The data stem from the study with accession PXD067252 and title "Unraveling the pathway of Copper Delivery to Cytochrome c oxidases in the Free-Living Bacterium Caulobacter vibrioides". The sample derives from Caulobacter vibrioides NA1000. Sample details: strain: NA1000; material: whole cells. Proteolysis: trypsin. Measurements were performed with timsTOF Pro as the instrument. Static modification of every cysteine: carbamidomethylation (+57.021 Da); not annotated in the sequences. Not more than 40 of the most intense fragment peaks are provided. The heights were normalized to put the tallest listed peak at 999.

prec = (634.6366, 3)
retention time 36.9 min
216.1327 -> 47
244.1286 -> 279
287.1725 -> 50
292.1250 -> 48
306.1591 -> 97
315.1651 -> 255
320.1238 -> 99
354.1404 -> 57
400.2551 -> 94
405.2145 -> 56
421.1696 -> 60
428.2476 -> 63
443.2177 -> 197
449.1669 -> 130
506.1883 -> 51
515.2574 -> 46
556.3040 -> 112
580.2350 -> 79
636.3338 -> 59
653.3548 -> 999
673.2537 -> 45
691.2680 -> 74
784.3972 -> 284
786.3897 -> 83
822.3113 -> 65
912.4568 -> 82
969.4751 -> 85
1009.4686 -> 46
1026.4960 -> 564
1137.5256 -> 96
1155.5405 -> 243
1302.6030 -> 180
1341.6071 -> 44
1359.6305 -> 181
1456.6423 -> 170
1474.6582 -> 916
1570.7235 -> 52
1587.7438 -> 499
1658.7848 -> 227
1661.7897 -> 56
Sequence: SGVAIN[+0.9840]GFEGGQMPLHMR
Conf.: almost certain, 98%
PTMs: deamidation on N6
Calculated monoisotopic mass: 1900.8924 Da
Mass error: -2.3 ppm
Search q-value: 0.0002
From protein: Large ribosomal subunit protein uL15 (rplO, B8H4F3)
Protein positions: 43-60
Species: Caulobacter vibrioides
Order not fixed by the main ion series: S1-V3, M17-R18
Fragment annotation: 306.1591 y(2), 443.2177 y(3), 556.3040 y(4), 653.3548 y(5), 784.3972 y(6), 912.4568 y(7), 969.4751 y(8), 1026.4960 y(9), 1155.5405 y(10), 1302.6030 y(11), 1359.6305 y(12), 1474.6582 y(13), 1587.7438 y(14), 1658.7848 y(15), 244.1286 b(3), 315.1651 b(4), 428.2476 b(5), 636.3338 y(5)-NH3, 1009.4686 y(9)-NH3, 1137.5256 y(10)-H2O, 1341.6071 y(12)-H2O, 1456.6423 y(13)-H2O, 1570.7235 y(14)-NH3, 216.1327 a(3), 287.1725 a(4), 400.2551 a(5), 320.1238 int N[+0.9840]GF, 449.1669 int N[+0.9840]GFE